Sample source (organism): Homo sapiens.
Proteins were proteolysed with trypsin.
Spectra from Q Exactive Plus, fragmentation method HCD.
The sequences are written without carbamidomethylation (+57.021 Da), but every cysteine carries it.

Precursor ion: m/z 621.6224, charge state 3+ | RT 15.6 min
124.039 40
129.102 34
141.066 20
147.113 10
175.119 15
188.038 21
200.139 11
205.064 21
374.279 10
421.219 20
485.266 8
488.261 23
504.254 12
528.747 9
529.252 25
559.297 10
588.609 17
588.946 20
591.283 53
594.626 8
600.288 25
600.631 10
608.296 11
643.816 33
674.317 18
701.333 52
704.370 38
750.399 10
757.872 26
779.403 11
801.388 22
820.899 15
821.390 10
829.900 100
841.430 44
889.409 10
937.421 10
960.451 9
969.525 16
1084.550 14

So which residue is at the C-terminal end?
R, arginine.

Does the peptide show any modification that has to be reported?
Yes. Reportable: oxidation on M2.

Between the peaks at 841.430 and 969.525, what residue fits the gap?
The spacing comes out at 128.095. That corresponds to lysine (K), residue mass 128.095.

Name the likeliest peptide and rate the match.
1) GM[+15.9949]GSLDAMDKHLSSQNR, 99%

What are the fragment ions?
141.066	b2-CH4SO
175.119	y1
205.064	b2
421.219	y7²⁺
485.266	y8²⁺
504.254	y4
591.283	y5
600.288	prec-CH4SO³⁺
608.296	y10²⁺
643.816	y11²⁺
701.333	y12²⁺
704.370	y6
757.872	y13²⁺
801.388	y14²⁺
820.899	y15-H2O²⁺
821.390	y15-NH3²⁺
829.900	y15²⁺
841.430	y7
969.525	y8
1084.550	y9

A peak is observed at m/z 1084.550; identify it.
At m/z 1084.550 the ion is y9, which denotes the last 9 residues (DKHLSSQNR), charge 1+.

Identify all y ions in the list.
y1, y4, y5, y6, y7, y8, y9, y10, y11, y12, y13, y14 and y15.

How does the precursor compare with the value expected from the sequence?
Calc. m/z 621.6210, error +2.3 ppm.